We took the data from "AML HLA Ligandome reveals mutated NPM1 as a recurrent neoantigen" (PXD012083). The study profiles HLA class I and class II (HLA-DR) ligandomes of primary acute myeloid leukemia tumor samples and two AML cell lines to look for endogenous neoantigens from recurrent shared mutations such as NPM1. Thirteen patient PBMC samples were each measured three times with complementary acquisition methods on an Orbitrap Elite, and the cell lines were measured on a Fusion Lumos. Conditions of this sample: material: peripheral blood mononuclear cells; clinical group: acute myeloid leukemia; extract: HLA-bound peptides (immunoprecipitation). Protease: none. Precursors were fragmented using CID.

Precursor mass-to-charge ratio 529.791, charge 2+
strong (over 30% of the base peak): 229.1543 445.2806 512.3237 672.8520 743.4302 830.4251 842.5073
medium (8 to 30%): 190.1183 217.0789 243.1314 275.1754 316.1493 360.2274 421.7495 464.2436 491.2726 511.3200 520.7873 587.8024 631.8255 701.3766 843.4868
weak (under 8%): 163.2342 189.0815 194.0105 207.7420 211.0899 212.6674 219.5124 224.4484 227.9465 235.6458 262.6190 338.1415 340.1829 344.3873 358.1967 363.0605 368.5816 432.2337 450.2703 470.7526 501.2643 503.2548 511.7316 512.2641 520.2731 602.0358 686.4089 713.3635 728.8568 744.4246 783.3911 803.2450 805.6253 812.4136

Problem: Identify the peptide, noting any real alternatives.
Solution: TDVGKVTEPI
Probability correct: 0.99
Other candidates: nothing close

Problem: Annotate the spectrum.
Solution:
  217.0789 b2
  229.1543 y2
  316.1493 b3
  340.1829 y3-H2O
  358.1967 y3
  421.7495 y8++
  464.2436 b9++
  470.7526 y9-NH3++
  501.2643 b5
  520.7873 precursor-H2O++
  686.4089 y6
  701.3766 b7
  743.4302 y7
  812.4136 b8-H2O
  830.4251 b8
  842.5073 y8

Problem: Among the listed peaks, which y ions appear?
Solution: y2, y3, y6, y7 and y8.

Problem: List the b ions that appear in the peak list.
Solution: b2, b3, b5, b7, b8 and b9.

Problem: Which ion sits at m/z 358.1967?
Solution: The peak at m/z 358.1967 is y3: the last 3 residues (EPI), charge 1+.